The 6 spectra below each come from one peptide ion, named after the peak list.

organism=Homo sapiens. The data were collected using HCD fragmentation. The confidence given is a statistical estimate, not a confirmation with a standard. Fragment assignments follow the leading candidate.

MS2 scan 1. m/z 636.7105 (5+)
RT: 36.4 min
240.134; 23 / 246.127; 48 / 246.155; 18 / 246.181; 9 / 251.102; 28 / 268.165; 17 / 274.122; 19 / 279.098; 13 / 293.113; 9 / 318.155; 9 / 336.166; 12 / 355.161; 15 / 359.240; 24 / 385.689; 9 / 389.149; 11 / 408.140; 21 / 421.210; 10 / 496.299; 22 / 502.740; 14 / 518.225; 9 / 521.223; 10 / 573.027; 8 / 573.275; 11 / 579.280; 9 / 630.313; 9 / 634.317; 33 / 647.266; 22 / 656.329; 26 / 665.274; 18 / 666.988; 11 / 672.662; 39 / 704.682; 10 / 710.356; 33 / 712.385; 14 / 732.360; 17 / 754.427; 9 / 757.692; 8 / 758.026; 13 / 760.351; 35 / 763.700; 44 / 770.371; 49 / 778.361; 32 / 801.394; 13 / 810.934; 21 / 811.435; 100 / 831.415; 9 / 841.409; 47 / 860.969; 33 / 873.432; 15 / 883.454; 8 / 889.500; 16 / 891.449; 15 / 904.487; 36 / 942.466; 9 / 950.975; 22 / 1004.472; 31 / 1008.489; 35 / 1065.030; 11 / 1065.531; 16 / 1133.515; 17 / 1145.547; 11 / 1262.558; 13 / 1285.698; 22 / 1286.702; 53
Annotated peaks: 246.155 (y2) | 359.240 (y3) | 496.299 (y4) | 656.329 (y5) | 770.371 (y6) | 385.689 (y6++) | 841.409 (y7) | 421.210 (y7++) | 1004.472 (y8) | 502.740 (y8++) | 1133.515 (y9) | 1262.558 (y10) | 950.975 (y16++) | 634.317 (y16+++) | 1008.489 (y17++) | 672.662 (y17+++) | 1065.030 (y18++) | 710.356 (y18+++) | 763.700 (y19+++) | 801.394 (y20+++) | 665.274 (b5) | 778.361 (b6) | 891.449 (b7) | 942.466 (y16-NH3++) | 240.134 (b2-H2O) | 355.161 (b3-H2O) | 518.225 (b4-H2O) | 647.266 (b5-H2O) | 760.351 (b6-H2O) | 873.432 (b7-H2O) | 246.127 (int(LC(cam)-CO)) | 251.102 (int(DY-CO)) | 274.122 (int(LC(cam))) | 279.098 (int(DY)) | 293.113 (int(YE)) | 389.149 (int(C(cam)LD)) | 408.140 (int(DYE)) | 521.223 (int(DYEL)) | 1065.531 (y18++ M+1)
Candidate: EKDYELLC(cam)LDGTRKPVEEYANC(cam)HLAR [very high, 99%]

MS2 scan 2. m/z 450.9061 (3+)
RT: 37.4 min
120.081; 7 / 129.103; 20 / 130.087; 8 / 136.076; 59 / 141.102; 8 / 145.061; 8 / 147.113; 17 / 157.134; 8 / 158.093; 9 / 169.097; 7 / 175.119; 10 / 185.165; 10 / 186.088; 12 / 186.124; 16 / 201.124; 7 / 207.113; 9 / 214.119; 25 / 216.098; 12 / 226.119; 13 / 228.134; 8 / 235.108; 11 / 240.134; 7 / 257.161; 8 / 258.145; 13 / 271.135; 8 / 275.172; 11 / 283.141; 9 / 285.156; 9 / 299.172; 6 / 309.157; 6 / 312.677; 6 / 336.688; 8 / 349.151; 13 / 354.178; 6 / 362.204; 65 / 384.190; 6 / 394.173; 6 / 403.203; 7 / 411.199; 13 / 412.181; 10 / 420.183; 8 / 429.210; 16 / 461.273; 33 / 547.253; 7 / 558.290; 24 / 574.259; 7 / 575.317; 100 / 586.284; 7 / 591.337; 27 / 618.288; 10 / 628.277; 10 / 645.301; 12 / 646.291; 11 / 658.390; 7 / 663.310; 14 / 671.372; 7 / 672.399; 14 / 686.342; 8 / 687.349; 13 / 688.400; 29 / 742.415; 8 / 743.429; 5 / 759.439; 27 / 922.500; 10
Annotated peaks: 147.113 (y1) | 275.172 (y2) | 362.204 (y3) | 461.273 (y4) | 575.317 (y5) | 688.400 (y6) | 759.439 (y7) | 922.500 (y8) | 145.061 (b2) | 429.210 (b5) | 663.310 (b7) | 129.103 (y1-H2O) | 130.087 (y1-NH3) | 257.161 (y2-H2O) | 258.145 (y2-NH3) | 558.290 (y5-NH3) | 671.372 (y6-NH3) | 742.415 (y7-NH3) | 226.119 (b3-H2O) | 411.199 (b5-H2O) | 412.181 (b5-NH3) | 574.259 (b6-H2O) | 645.301 (b7-H2O) | 646.291 (b7-NH3) | 158.093 (int(NA-CO)) | 186.088 (int(NA)) | 186.124 (int(VN-CO)) | 207.113 (int(AY-CO)) | 214.119 (int(VN)) | 216.098 (int(SQ)) | 228.134 (int(IN)) | 235.108 (int(AY)) | 285.156 (int(VNA)) | 299.172 (int(AIN)) | 349.151 (int(NAY)) | 136.076 (imm(Y))
Candidate: GSVNAYAINVSQK [very high, 99%]

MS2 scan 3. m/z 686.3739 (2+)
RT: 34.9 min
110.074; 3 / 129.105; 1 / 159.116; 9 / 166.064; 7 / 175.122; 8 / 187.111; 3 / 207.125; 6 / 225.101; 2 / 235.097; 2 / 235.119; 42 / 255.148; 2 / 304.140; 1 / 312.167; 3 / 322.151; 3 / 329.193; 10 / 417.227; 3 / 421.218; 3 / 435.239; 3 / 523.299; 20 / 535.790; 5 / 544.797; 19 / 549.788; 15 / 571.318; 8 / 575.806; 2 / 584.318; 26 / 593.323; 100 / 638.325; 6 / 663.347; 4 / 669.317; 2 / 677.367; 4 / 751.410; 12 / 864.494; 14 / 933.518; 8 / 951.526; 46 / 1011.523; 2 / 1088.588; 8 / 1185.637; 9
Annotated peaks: 523.299 (y4) | 638.325 (y5) | 751.410 (y6) | 864.494 (y7) | 951.526 (y8) | 1088.588 (y9) | 544.797 (y9++) | 1185.637 (y10) | 593.323 (y10++) | 421.218 (b4) | 933.518 (y8-H2O) | 535.790 (y9-H2O++) | 584.318 (y10-H2O++) | 677.367 (parent-H2O++) | 207.125 (int(PH-CO)) | 235.119 (int(PH)) | 304.140 (int(PHS-H2O)) | 322.151 (int(PHS)) | 435.239 (int(PHSI)) | 663.347 (int(PHSIIN(deam)))
Candidate: SVPHSIIN(deam)GYKR [very high, 99%]

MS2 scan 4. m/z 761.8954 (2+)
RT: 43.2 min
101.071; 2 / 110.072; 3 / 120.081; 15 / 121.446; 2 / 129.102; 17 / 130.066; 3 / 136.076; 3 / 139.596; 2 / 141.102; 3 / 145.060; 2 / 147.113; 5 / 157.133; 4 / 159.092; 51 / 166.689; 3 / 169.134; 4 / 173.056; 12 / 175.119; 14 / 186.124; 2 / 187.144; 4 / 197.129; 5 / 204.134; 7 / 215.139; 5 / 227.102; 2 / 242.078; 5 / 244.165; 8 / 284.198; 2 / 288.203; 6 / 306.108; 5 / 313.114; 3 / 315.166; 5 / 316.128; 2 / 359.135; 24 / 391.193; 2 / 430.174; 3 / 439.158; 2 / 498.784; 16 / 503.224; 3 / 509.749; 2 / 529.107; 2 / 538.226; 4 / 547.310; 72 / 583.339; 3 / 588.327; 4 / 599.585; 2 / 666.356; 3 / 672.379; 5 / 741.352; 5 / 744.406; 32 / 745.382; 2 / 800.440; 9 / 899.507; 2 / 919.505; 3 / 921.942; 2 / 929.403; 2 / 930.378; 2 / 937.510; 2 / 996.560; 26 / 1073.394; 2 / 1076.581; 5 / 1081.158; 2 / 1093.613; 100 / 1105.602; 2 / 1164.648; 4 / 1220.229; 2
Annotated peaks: 175.119 (y1) | 672.379 (y6) | 800.440 (y7) | 899.507 (y8) | 996.560 (y9) | 498.784 (y9++) | 1093.613 (y10) | 547.310 (y10++) | 1164.648 (y11) | 173.056 (b1) | 359.135 (b2) | 430.174 (b3) | 1076.581 (y10-NH3) | 145.060 (a1) | 169.134 (int(PV-CO)) | 197.129 (int(PV)) | 101.071 (imm(Q)) | 159.092 (imm(W))
Candidate: (carb)-EWAPPVQNQALAR [very high, 98%]

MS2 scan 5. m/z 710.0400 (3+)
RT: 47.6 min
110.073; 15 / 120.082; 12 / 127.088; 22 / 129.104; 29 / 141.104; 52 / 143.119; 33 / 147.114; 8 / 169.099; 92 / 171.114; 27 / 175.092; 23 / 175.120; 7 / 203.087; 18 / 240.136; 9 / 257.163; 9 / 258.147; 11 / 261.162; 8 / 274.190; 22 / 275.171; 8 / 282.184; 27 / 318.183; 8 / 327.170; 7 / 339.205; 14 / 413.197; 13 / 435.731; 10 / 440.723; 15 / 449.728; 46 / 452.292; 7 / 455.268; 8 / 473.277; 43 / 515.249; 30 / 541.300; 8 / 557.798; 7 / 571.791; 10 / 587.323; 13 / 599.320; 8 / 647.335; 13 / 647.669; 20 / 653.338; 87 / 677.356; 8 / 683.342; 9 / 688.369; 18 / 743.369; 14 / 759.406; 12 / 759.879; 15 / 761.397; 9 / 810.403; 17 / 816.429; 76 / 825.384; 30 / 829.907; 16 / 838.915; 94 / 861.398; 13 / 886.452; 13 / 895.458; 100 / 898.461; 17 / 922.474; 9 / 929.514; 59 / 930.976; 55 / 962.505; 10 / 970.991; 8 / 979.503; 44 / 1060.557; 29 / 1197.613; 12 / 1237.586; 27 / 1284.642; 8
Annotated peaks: 147.114 (y1) | 275.171 (y2) | 473.277 (y4) | 587.323 (y5) | 688.369 (y6) | 759.406 (y7) | 816.429 (y8) | 929.514 (y9) | 1060.557 (y10) | 1197.613 (y11) | 1284.642 (y12) | 759.879 (y14++) | 810.403 (y15++) | 838.915 (y16++) | 895.458 (y17++) | 930.976 (y18++) | 979.503 (y19++) | 653.338 (y19+++) | 171.114 (b2) | 339.205 (b4) | 452.292 (b5) | 129.104 (y1-H2O) | 257.163 (y2-H2O) | 258.147 (y2-NH3) | 455.268 (y4-H2O) | 829.907 (y16-H2O++) | 886.452 (y17-H2O++) | 970.991 (y19-NH3++) | 143.119 (a2) | 141.104 (int(AP-CO)) | 169.099 (int(AP)) | 240.136 (int(APA)) | 282.184 (int(PAL)) | 327.170 (int(PTQ)) | 110.073 (imm(H)) | 120.082 (imm(F))
Candidate: VAPALGTSFSHMLGATNPTQK [very high, 99%]

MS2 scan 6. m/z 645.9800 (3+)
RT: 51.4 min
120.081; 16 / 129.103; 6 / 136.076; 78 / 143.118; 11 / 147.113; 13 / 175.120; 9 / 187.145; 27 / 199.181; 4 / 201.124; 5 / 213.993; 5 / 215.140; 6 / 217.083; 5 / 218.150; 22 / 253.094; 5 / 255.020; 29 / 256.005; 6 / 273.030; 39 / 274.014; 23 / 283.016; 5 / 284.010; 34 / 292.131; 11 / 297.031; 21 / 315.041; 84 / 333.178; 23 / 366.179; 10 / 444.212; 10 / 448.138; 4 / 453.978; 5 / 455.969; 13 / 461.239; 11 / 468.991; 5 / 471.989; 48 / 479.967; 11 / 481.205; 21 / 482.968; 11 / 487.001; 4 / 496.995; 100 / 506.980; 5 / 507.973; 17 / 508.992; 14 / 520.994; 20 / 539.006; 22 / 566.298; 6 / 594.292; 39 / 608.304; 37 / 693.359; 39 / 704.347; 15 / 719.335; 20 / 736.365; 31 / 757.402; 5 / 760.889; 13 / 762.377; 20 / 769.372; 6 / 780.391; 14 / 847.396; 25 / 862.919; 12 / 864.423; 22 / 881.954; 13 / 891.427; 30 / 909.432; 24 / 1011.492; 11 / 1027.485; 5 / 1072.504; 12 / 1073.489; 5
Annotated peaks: 147.113 (y1) | 218.150 (y2) | 333.178 (y3) | 461.239 (y4) | 608.304 (y5) | 736.365 (y6) | 864.423 (y7) | 1027.485 (y8) | 366.179 (b3) | 481.205 (b4) | 594.292 (b5) | 693.359 (b6) | 780.391 (b7) | 909.432 (b8) | 1072.504 (b9) | 129.103 (y1-H2O) | 444.212 (y4-NH3) | 719.335 (y6-NH3) | 847.396 (y7-NH3) | 762.377 (b7-H2O) | 891.427 (b8-H2O) | 201.124 (a2) | 566.298 (a5) | 217.083 (int(SE)) | 253.094 (int(HD)) | 292.131 (int(YQ)) | 120.081 (imm(F)) | 136.076 (imm(Y))
Candidate: N(deam)IHDLVSEYQQFQDAK [high, 90%]